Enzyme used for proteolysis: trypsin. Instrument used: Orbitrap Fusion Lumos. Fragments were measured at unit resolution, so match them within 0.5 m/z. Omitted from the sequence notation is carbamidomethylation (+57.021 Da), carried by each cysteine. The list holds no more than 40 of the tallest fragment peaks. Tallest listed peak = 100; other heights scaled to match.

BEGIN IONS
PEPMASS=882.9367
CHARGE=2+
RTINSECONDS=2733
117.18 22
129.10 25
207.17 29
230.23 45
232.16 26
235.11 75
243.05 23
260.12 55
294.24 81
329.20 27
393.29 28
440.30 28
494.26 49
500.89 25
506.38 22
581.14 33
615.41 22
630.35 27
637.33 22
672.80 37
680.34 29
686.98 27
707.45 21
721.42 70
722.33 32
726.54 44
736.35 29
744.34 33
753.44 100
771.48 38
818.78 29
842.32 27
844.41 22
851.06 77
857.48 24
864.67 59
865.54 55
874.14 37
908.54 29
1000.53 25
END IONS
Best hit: VCPHSYLHGHALVM(ox)K
Conf.: confident
PTMs: oxidation on M14
Molecular formula: C78H121N23O20S2
Theoretical neutral mass: 1763.8600 Da
Bond coverage: 8 of 14
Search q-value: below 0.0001
Order not fixed by the main ion series: V1-C2, P3-H4, S5-Y6, G9-A11, M14-K15
Ions assigned: 294.24 is y2, 393.29 is y3, 506.38 is y4, 771.48 is y7, 908.54 is y8, 753.44 is y13^2+, 260.12 is b2, 494.26 is b4, 744.34 is b6, 857.48 is b7, 630.35 is b11^2+, 686.98 is b12^2+, 129.10 is y1-H2O, 232.16 is a2, 329.20 is a3, 874.14 is parent-H2O^2+